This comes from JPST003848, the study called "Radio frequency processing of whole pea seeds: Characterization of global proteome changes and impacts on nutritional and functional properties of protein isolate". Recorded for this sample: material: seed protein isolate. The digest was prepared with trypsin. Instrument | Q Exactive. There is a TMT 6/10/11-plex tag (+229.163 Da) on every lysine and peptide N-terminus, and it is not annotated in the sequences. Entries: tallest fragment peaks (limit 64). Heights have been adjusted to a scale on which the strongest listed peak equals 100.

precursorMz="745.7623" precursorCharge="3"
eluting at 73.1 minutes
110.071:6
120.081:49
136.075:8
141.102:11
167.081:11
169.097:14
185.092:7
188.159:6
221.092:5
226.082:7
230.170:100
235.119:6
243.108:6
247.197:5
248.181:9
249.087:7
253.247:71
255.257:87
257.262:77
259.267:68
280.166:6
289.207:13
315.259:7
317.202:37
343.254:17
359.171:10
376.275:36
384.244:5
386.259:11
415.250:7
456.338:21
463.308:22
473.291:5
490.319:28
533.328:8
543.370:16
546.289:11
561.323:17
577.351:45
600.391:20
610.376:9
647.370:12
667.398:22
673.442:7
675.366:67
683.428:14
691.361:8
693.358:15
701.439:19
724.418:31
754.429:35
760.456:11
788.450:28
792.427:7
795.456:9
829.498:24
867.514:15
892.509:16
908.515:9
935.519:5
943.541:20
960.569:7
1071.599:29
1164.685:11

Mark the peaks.
230.17 [intact tag], 120.08 [imm(F)], 376.28 [y1], 754.43 [y5], 1071.60 [b8], 829.50 [b6], 667.40 [y4], 463.31 [y2], 456.34 [b2], 943.54 [b7], 600.39 [b4], 701.44 [b5], 343.25 [b1], 543.37 [b3], 867.51 [y6], 683.43 [b5-H2O], 1164.69 [y9], 610.38 [y3], 673.44 [a5], 315.26 [a1]

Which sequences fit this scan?
LLSGTQNQPSLLSGFSK
Confidence: almost certain, 99%

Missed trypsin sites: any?
None present.

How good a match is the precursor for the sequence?
Compared with the calculated m/z (745.7632), the error amounts to -1.1 ppm.

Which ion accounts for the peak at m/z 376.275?
m/z 376.275 represents y1, namely the last residue (K), charge 1+.

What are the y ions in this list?
y1, y2, y3, y4, y5, y6 and y9.